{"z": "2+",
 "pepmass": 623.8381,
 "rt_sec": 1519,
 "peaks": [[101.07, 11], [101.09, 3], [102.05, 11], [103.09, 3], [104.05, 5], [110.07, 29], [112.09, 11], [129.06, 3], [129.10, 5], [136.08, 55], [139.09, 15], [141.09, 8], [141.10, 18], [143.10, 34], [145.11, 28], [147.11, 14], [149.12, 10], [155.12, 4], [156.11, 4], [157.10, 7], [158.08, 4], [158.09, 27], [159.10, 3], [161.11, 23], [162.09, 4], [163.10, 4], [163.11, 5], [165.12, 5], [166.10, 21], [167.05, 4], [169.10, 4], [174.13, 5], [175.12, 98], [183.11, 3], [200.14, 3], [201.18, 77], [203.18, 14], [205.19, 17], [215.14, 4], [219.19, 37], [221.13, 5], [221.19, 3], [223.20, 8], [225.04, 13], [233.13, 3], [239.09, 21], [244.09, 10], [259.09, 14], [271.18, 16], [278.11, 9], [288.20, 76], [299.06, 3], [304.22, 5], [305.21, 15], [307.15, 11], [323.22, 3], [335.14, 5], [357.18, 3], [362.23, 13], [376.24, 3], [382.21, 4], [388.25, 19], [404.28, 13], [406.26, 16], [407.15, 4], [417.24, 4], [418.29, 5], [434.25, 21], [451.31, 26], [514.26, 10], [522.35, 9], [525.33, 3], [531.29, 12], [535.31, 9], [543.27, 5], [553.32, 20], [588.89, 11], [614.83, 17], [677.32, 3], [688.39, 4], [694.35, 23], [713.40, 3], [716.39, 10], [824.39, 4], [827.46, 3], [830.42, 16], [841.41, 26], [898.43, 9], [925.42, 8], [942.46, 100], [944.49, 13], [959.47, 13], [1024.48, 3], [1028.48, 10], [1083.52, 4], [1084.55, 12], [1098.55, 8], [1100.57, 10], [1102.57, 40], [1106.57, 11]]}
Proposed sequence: (+304.21)-TFYNEIR, probability 0.60; alternatively (+304.21)-FTYNEIR, probability 0.15; alternatively something else, probability 0.25
Observed mass: 1245.662 Da
Fragment matches (best match):
| m/z | ion |
|---|---|
| 942.46 | b5-NH3 |
| 175.12 | y1 |
| 288.20 | y2 |
| 136.08 | imm(Y) |
| 158.09 | y1-NH3 |
| 841.41 | y6 |
| 694.35 | y5 |
| 553.32 | b2 |
| 614.83 | p-H2O++ |
| 406.26 | b1 |
| 271.18 | y2-NH3 |
| 830.42 | b4 |
| 305.21 | tag ion |
| 959.47 | b5 |
| 531.29 | y4 |
| 102.05 | imm(E) |
| 112.09 | imm(R-NH3) |
| 514.26 | y4-NH3 |
| 716.39 | b3 |
| 535.31 | b2-H2O |
| 824.39 | y6-NH3 |
| 407.15 | int(YNE) |
| 417.24 | y3 |
| 688.39 | a3 |
| 677.32 | y5-NH3 |
| 525.33 | a2 |
| 357.18 | int(NEI) |

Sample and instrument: Peptides were generated by digestion with trypsin. Instrument used: Q Exactive.